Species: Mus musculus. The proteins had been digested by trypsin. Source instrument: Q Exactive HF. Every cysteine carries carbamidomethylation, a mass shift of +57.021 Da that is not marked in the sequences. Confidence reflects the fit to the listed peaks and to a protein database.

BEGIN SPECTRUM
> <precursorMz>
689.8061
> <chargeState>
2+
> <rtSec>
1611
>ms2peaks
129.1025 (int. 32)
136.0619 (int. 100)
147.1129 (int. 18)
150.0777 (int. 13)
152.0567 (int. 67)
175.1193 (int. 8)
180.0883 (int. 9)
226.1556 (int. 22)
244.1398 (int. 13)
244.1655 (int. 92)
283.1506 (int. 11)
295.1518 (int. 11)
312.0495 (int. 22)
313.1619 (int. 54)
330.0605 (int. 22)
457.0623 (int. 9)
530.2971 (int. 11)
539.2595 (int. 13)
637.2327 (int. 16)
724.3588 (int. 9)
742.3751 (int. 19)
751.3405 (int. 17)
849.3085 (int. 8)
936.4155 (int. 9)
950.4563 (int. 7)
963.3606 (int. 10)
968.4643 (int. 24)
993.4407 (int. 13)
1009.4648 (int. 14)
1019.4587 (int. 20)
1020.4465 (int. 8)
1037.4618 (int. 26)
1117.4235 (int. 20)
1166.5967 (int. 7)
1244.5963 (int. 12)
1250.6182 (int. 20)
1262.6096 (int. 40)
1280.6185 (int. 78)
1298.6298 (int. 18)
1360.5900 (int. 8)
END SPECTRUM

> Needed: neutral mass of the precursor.
It is 1377.598 Da, since (m/z − 1.00728) × 2 gives that value.

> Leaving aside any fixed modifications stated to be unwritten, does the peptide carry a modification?
Yes, it bears phosphorylation on S3.

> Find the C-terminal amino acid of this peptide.
Lysine, K.

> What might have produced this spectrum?
RSS[Phospho]PEPDGGATPK 0.98

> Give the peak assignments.
y(1)-H2O+ at 129.10; y(1)+ at 147.11; y(2)-H2O+ at 226.16; b(2)+ at 244.14; y(2)+ at 244.17; b(3)-H3PO4+ at 313.16; y(6)+ at 530.30; b(5)-H3PO4+ at 539.26; b(5)+ at 637.23; y(8)-H2O+ at 724.36; y(8)+ at 742.38; b(7)-H3PO4+ at 751.34; b(7)+ at 849.31; b(10)-H3PO4+ at 936.42; y(10)-H2O+ at 950.46; b(9)+ at 963.36; y(10)+ at 968.46; b(11)-H3PO4+ at 1037.46; b(11)-H2O+ at 1117.42

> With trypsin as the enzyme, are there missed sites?
Missed after R1; count 1.